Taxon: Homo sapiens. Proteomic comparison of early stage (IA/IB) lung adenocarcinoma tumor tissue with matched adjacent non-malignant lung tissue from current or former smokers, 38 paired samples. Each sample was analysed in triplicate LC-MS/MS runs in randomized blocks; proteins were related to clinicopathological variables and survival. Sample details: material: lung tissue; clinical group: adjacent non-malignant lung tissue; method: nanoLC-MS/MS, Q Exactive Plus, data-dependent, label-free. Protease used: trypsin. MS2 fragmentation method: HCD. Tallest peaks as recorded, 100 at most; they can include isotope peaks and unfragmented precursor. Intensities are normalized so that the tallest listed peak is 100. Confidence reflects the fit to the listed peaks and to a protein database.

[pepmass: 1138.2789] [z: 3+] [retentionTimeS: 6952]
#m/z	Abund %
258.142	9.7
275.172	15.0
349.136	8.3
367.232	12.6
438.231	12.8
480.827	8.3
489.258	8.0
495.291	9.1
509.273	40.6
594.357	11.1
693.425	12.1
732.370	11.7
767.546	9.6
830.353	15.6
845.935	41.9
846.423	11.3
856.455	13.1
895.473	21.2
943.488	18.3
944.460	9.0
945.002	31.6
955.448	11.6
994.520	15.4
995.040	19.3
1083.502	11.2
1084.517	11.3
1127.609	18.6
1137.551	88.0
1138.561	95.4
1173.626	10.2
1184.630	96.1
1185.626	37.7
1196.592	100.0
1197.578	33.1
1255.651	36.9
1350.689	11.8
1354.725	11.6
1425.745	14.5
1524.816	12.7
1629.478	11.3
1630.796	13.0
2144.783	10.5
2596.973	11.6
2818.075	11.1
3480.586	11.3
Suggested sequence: KEGEEADAPGVIPGIVGAVVVAVAGAISSFIAYQK
Assignment confidence: 0.99
Other candidates: nothing close
Modified residues: none
Explained intensity: 59%
Bond coverage: 18 of 34
Source protein: CD99 antigen (CD99, P14209)
Location: 116-150
Order not fixed by the main ion series: K1-E2, G3-A8, P9-V11, P13-I15, V16-A18, A26-I27, S29-I31, Q34-K35
Peak identities: 258.142: b2; 275.172: y2; 367.232: internal PGVI; 438.231: y3; 495.291: internal PGIVGA; 509.273: y4; 732.370: b15 2+; 830.353: b8; 845.935: b18 2+; 856.455: y7; 895.473: b19 2+; 943.488: y8; 945.002: b20 2+; 994.520: b21 2+; 1083.502: b11; 1127.609: y10; 1184.630: y11; 1185.626: y11 13C; 1196.592: b12; 1255.651: y12; 1354.725: y13; 1425.745: y14; 1524.816: y15